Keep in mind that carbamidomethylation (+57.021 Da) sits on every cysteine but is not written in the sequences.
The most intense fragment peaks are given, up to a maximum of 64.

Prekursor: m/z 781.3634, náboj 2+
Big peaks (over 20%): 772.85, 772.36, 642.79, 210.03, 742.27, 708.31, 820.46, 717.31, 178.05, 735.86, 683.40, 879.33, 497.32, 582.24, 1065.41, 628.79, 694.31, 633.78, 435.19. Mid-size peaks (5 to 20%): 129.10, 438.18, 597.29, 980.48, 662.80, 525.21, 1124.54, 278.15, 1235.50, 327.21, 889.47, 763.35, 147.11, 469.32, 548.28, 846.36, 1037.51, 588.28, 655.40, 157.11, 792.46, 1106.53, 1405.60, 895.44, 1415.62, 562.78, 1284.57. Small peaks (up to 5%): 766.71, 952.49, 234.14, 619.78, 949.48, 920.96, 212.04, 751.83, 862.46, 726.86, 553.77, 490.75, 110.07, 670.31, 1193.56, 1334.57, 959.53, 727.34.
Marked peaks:
147.11  y1
278.15  y2
438.18  y3
525.21  y4
582.24  y5
742.27  y6
879.33  y7
1065.41  y8
1235.50  y10
1334.57  y11
1405.60  y12
327.21  b3
497.32  b5
683.40  b6
820.46  b7
980.48  b8
490.75  b8²⁺
1037.51  b9
1124.54  b10
562.78  b10²⁺
1284.57  b11
642.79  b11²⁺
1415.62  b12
708.31  b12²⁺
129.10  y1-H2O
694.31  y12-H2O²⁺
1106.53  b10-H2O
553.77  b10-H2O²⁺
633.78  b11-H2O²⁺
469.32  a5
655.40  a6
792.46  a7
952.49  a8
772.36  parent-H2O²⁺
772.85  parent-NH3²⁺
110.07  Imm-H
Assignment: RAVGIWHCGSCMK
Confidence: almost certain, 99%
Elemental formula: C65H104N22O17S3 | Calculated monoisotopic mass: 1560.7112 Da | Precursor error: +0.7 ppm | Protein's organism: Homo sapiens | Order not fixed by the main ion series: G4-I5

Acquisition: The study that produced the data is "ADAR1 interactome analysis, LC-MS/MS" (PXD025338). The origin of the sample is Homo sapiens. Digestion protease: trypsin. Fragmentation was carried out by HCD, with Q Exactive as the instrument.